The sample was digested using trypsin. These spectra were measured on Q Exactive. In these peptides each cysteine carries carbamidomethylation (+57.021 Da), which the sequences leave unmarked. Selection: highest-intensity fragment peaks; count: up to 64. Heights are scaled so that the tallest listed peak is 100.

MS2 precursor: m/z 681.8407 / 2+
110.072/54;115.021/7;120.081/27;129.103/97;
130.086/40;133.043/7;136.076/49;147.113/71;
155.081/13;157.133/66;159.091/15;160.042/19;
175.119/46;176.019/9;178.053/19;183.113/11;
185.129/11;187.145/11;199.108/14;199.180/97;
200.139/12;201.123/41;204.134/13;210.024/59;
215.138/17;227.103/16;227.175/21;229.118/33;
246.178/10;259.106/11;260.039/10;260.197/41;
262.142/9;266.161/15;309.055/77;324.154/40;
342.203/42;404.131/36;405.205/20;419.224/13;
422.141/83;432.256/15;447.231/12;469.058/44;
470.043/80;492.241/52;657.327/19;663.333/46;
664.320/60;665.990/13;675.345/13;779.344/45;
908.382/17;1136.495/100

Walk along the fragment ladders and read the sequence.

The 2+ precursor ion, m/z 681.8407, has neutral mass 1361.667 Da.

We read the y series from the C-terminus, starting from water plus a proton (19.018):
y1 147.113: +128.095 = K
y(n) 405.205: +258.092 = maybe E + E
y(n) 492.241: +87.036 = S
y(n) 664.320: +172.079 = tentatively A + T, order unknown
y(n) 779.344: +115.024 = D
y(n) 908.382: +129.038 = E
y(n) 1136.495: +228.113 = tentatively D + L/I, or E + V, or M + P, order unknown
What remains between the final y ion and the whole peptide (MH+)? 226.18 = maybe L/I + L/I

b series, read from the N-terminus, starting from a proton (1.007):
b2 227.175: +226.168 = maybe L/I + L/I
b3 342.203: +115.028 = D

Joining the ladders at b 342.203 and y 908.382: 113.10 = L/I

Reading, N- to C-terminus: {226.168}DLED{172.079}S{258.092}K (unresolved stretches are given as masses). Each L may be isoleucine.

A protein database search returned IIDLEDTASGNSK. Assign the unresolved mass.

226.168: II, 226.168 by calculation
172.079: TA, 172.085 by calculation
258.092: GNS, 258.096 by calculation
Whole peptide: calculated 1361.667 Da, measured 1361.667.

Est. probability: 0.99
Peak identities: 147.113 [y1+]; 405.205 [y4+]; 492.241 [y5+]; 664.320 [y7+]; 779.344 [y8+]; 908.382 [y9+]; 1136.495 [y11+]; 227.175 [b2+]; 342.203 [b3+]; 129.103 [y1-H2O+]; 130.086 [y1-NH3+]; 324.154 [y7-NH3++]; 199.180 [a2+]